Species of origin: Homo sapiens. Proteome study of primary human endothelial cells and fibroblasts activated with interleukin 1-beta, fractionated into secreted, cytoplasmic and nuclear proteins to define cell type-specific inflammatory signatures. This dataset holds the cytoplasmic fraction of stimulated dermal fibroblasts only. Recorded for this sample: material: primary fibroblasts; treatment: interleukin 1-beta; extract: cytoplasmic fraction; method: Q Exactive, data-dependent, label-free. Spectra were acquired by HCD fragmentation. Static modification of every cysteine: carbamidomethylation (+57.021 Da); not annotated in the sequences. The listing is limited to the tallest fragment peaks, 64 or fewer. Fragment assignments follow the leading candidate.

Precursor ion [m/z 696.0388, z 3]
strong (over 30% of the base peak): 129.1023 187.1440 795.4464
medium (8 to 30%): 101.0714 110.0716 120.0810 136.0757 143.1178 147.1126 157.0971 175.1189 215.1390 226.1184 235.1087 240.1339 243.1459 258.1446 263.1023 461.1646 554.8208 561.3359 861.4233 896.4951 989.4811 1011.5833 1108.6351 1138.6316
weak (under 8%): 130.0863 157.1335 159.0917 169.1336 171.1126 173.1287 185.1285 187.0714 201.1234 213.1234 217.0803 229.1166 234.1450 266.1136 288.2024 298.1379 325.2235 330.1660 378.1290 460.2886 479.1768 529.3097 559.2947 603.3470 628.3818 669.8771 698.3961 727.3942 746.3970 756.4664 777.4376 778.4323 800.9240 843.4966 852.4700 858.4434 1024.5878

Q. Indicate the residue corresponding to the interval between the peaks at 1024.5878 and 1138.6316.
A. The observed gap, 114.0438, agrees with the residue mass of asparagine (N), 114.0429.

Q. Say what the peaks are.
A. y1 +R at 175.1189, y2 +L at 288.2024, y4 +AT at 460.2886, y5 +T at 561.3359, y6 +H at 698.3961, y7 +P at 795.4464, y8 +T at 896.4951, y9 +K at 1024.5878, y10 +N at 1138.6316, y12^2+ +TV at 669.8771, y13^2+ +D at 727.3942, y14^2+ +F at 800.9240, y15^2+ +D at 858.4434, b2 +GV at 157.0971, b3 +T at 258.1446, y7-18 at 777.4376, b3-18 at 240.1339, a2 at 129.1023, int(VT-28) at 173.1287, int(TI-28) at 187.1440, int(VT) at 201.1234, int(TI) at 215.1390, int(DT) at 217.0803, int(ID) at 229.1166, int(DF-28) at 235.1087, int(NK) at 243.1459, int(DF) at 263.1023, int(TID) at 330.1660, int(DFD) at 378.1290, int(DFDT) at 479.1768, immonium H at 110.0716, immonium F at 120.0810

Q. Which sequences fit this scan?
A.
#1 GVTIDFDTVNKTPHTATLR, 0.99